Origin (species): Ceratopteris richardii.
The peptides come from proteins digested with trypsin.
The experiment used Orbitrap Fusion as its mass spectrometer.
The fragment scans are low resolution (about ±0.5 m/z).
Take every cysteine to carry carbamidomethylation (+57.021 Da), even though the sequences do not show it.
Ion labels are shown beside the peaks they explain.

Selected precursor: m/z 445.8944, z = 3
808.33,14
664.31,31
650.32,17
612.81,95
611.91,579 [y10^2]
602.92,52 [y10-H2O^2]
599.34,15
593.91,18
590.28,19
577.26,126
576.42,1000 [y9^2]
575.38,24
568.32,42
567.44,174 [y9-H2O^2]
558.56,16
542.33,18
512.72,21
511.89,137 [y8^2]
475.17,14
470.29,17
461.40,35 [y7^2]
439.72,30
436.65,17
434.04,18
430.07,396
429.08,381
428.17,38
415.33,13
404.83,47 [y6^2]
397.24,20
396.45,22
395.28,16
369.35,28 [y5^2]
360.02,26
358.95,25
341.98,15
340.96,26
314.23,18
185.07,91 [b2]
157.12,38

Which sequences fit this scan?
IAETLAFDYHR [0.99]

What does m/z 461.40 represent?
The ion y7^2 accounts for m/z 461.40: the last 7 residues (LAFDYHR), charge 2+.

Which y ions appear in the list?
y5, y6, y7, y8, y9 and y10.

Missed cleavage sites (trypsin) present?
None.

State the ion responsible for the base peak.
At m/z 576.42 the ion is y9^2, which denotes the last 9 residues (ETLAFDYHR), charge 2+.